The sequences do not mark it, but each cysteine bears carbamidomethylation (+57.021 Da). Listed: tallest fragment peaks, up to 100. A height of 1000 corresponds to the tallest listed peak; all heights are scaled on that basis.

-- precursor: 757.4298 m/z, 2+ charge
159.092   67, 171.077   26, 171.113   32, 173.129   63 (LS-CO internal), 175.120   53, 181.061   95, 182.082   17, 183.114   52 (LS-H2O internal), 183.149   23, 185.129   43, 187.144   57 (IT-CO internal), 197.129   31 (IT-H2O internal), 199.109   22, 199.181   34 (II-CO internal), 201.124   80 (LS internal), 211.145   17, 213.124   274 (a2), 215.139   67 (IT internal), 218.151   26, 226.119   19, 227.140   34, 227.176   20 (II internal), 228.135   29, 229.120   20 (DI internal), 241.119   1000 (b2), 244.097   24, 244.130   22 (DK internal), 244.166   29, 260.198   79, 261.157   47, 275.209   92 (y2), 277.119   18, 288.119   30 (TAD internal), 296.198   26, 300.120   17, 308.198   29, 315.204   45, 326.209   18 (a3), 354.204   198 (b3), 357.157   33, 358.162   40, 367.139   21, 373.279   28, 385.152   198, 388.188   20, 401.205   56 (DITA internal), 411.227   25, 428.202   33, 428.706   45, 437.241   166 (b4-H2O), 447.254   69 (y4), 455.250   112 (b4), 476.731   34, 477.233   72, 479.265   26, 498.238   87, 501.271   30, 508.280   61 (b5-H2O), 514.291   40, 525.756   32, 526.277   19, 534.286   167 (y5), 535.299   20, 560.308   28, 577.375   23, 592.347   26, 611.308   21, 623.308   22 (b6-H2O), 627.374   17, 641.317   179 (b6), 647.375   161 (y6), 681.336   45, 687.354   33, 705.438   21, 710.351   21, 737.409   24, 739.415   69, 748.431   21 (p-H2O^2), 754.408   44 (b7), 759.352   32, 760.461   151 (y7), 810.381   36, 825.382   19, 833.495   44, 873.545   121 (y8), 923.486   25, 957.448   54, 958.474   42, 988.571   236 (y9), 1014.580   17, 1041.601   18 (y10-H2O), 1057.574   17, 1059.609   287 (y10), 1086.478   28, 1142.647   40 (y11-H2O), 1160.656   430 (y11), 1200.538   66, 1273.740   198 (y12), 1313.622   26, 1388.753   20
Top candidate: [Delta:H(2)C(2)]-VDITADIILSGDKK (confidence 0.90)
Mods: an acetaldehyde adduct on the N-terminus; Calculated monoisotopic mass: 1512.8399 Da; Cleavages seen: 10 of 13; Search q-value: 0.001; Measured neutral mass: 1512.845 Da

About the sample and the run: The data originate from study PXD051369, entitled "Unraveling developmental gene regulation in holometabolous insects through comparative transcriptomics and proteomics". The sample was sourced from Bombyx mori. Sample conditions: material: whole animal; time: pupa, day 3 post-pupation; stage: pupa. Proteins were proteolysed with trypsin. The instrument was Orbitrap Exploris 480, and the fragmentation method was HCD.